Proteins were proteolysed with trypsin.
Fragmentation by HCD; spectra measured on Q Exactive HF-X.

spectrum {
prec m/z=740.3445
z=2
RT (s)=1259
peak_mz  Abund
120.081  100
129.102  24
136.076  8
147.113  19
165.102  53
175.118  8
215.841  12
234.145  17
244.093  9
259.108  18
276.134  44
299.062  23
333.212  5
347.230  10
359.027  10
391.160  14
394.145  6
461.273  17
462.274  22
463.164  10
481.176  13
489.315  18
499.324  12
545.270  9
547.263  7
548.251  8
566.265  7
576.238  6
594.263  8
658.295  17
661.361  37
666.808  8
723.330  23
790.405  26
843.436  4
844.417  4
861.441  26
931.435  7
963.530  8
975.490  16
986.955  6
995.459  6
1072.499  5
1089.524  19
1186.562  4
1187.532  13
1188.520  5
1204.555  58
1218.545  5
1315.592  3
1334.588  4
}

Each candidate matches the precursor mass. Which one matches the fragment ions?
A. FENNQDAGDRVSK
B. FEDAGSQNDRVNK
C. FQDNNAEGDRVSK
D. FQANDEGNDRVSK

Candidate C, FQDNNAEGDRVSK.

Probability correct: 0.99
Identified fragments: 120.081: Imm-F, 129.102: y1-H2O, 147.113: y1, 234.145: y2, 244.093: int. QD, 259.108: b2-NH3, 276.134: b2, 333.212: y3, 391.160: b3, 489.315: y4, 545.270: y10++, 594.263: y11-NH3++, 661.361: y6, 666.808: y12++, 790.405: y7, 843.436: y8-H2O, 844.417: y8-NH3, 861.441: y8, 975.490: y9, 1072.499: y10-NH3, 1089.524: y10, 1187.532: y11-NH3, 1204.555: y11